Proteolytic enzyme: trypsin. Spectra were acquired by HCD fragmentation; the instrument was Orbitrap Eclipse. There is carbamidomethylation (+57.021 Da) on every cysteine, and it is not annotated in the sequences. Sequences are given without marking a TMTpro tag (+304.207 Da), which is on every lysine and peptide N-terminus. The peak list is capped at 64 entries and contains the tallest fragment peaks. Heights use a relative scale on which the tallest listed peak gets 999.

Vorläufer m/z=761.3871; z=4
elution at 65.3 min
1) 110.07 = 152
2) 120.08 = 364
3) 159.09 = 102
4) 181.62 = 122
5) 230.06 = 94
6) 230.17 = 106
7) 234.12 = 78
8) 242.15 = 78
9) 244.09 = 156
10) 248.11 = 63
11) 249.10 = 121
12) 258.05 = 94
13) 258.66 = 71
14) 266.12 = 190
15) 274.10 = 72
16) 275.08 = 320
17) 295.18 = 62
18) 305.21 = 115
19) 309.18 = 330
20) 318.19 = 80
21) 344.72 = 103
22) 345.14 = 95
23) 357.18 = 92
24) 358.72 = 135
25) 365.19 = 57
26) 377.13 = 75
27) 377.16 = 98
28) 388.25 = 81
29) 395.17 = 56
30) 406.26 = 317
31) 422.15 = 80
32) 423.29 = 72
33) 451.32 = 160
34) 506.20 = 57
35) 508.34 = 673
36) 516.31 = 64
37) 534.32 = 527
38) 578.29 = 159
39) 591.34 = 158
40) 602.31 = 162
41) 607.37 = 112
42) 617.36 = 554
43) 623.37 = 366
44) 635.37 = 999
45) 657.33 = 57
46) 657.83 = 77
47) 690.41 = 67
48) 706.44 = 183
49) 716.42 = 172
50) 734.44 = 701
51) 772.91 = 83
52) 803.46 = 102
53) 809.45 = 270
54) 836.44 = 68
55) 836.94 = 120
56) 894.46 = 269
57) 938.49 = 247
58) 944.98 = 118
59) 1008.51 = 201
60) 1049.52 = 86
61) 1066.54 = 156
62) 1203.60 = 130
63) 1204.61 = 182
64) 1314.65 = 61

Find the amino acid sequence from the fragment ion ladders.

The neutral mass of the precursor (m/z 761.3871, 4+) is 3041.519 Da.

For the y series, read from the C-terminus and start from water plus a proton (19.018):
y1 451.32: +432.30 = K(+304.21)
y2 508.34: +57.02 = G
y3 623.37: +115.03 = D
y4 809.45: +186.08 = W
y5 938.49: +129.04 = E
y6 1066.54: +128.05 = Q
y7 1203.60: +137.06 = H
Last y -> MH+ (whole peptide): 1838.93 = a gap, not read here

Start at 1.007 (a proton) and follow the b series from the N-terminus:
b1 406.26: +405.25 = T with the terminal +304.21
b2 534.32: +128.06 = Q
b3 635.37: +101.05 = T
b4 734.44: +99.07 = V
b5 894.46: +160.02 = C(+57.02)
b6 1008.51: +114.05 = N

The complement of y 1203.60 lies 831.42 from b 1008.51: a gap, not read here

So far the sequence reads TQTVCN[831.42 Da]HQEWDGK, with masses in place of the unread parts.

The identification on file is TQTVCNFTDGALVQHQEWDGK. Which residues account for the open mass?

Gap 831.42 -> FTDGALVQ (831.413)
Total: 3041.516 Da calculated, 3041.519 Da from the precursor.

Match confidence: very high
Assigned peaks: 110.07 (Imm-H), 120.08 (Imm-F), 159.09 (Imm-W), 242.15 (int GAL), 244.09 (int DGA), 266.12 (int QH), 274.10 (int TDG), 275.08 (int CN), 305.21 (cleaved tag), 345.14 (int TDGA), 357.18 (int DGAL), 365.19 (int VQH), 377.16 (int HQE-H2O), 395.17 (int HQE), 406.26 (b(1)), 422.15 (int CNF), 451.32 (y(1)), 508.34 (y(2)), 516.31 (b(2)-H2O), 534.32 (b(2)), 602.31 (y(7) 2+), 607.37 (a(3)), 617.36 (b(3)-H2O), 623.37 (y(3)), 635.37 (b(3)), 657.33 (y(8)-H2O 2+), 657.83 (y(8)-NH3 2+), 706.44 (a(4)), 716.42 (b(4)-H2O), 734.44 (b(4)), 809.45 (y(4)), 836.44 (y(12) 2+), 836.94 (y(12) 2+ isotope), 894.46 (b(5)), 938.49 (y(5)), 1008.51 (b(6)), 1049.52 (y(6)-NH3), 1066.54 (y(6)), 1203.60 (y(7)), 1204.61 (y(7) isotope), 1314.65 (y(8)-NH3)